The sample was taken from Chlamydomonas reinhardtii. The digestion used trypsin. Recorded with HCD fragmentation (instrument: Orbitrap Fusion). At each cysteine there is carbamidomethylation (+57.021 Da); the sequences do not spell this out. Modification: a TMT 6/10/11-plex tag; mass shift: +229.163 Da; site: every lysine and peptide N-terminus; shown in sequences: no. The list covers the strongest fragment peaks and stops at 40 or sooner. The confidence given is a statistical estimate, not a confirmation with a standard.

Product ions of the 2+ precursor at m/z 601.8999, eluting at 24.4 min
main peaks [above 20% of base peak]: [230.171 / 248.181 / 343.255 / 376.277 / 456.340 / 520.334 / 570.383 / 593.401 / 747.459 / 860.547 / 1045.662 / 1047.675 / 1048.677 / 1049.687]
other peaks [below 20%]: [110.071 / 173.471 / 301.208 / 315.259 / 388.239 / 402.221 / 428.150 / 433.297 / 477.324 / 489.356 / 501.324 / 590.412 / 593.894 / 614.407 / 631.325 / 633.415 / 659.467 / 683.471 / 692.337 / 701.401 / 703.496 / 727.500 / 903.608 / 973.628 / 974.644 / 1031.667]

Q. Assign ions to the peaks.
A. 376.277 [y1 +K], 433.297 [y2 +G], 520.334 [y3 +S], 633.415 [y4 +L], 747.459 [y5 +N], 860.547 [y6 +I], 343.255 [b1 +L], 456.340 [b2 +I], 570.383 [b3 +N], 683.471 [b4 +L], 315.259 [a1], 230.171 [cleaved tag]

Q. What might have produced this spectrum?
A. LINLSGK
Probability correct: 99%
Alternative assignments: none in contention

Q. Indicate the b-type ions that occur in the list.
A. b1, b2, b3 and b4.